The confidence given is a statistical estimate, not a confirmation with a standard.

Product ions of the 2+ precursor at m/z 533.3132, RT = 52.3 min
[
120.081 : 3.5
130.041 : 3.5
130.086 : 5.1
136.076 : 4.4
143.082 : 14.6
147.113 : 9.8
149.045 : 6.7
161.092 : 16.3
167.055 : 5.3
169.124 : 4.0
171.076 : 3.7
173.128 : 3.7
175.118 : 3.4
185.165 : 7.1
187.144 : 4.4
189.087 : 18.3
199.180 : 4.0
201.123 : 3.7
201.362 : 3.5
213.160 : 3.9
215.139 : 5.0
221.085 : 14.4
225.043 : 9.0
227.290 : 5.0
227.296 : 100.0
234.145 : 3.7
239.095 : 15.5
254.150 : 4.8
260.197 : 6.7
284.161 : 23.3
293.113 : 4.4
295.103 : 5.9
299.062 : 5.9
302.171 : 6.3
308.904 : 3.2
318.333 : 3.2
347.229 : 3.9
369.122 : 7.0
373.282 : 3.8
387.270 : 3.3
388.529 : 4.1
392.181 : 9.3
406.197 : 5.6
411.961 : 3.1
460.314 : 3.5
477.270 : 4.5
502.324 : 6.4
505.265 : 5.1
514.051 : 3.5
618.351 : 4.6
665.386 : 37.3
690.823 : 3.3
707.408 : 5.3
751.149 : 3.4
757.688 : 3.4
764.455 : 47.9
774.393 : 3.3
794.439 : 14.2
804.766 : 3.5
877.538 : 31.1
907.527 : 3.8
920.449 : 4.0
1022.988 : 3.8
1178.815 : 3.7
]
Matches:
1) STIVYEILK	99%
Modified residues: none
Precursor error: +0.1 ppm
Matched intensity: 42%
Bond coverage: 7 of 8
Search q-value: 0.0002
From protein: Anoctamin-1 (ANO1, Q5XXA6)
Location: 247-255
Organism: Homo sapiens
Precursor neutral mass: 1064.612 Da
Residues whose order the peaks leave open: S1-T2
Identified fragments: 130.086 y1-17; 136.076 imm. Y; 147.113 y1; 161.092 a2; 171.076 b2-18; 189.087 b2; 260.197 y2; 284.161 b3-18; 302.171 b3; 373.282 y3; 392.181 internal VYE; 406.197 internal YEI; 477.270 internal TIVY; 502.324 y4; 505.265 internal IVYE; 665.386 y5; 764.455 y6; 877.538 y7

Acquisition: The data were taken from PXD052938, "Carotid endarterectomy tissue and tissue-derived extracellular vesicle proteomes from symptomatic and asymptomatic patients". Taxon: Homo sapiens. The protease used was trypsin. Spectra were recorded on Orbitrap Exploris 480 using HCD fragmentation.